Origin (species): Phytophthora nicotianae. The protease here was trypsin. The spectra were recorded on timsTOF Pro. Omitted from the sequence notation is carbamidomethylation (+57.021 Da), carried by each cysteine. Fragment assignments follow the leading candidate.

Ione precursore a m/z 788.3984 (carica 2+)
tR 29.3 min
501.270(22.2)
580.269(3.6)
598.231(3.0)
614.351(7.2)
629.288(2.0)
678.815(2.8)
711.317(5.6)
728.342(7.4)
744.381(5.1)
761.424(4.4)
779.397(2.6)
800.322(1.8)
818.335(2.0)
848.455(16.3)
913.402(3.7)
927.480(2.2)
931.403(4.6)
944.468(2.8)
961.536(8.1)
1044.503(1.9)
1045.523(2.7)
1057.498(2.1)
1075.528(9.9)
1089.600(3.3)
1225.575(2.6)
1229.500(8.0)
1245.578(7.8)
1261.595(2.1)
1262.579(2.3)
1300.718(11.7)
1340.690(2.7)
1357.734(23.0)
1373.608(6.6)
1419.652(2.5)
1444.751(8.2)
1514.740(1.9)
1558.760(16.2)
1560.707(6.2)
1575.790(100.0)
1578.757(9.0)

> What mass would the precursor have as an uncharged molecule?
1574.782 Da, found by subtracting 1.00728 from the m/z and multiplying the difference by 2.

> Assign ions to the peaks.
501.270 [y_5] | 614.351 [y_6 +I] | 761.424 [y_7 +F] | 848.455 [y_8 +S] | 961.536 [y_9 +I] | 1089.600 [y_10 +Q] | 1444.751 [y_14] | 728.342 [b_7] | 1075.528 [b_10 +SFI] | 1340.690 [y_13-NH3] | 598.231 [b_6-NH3] | 711.317 [b_7-NH3] | 779.397 [prec-H2O^2+] | 1575.790 [prec]

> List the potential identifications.
MSGPNQISFIPEAGK (very high)

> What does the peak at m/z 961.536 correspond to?
The ion y_9 accounts for m/z 961.536: the last 9 residues (ISFIPEAGK), charge 1+.

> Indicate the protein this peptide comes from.
Malate synthase (AM587_10013195, A0A0W8AY68), residues 384 to 398; it is shared, with other genes numbering 3.

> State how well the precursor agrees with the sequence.
The m/z calculates to 788.3954, so the error is +3.8 ppm.

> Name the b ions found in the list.
b7 and b10.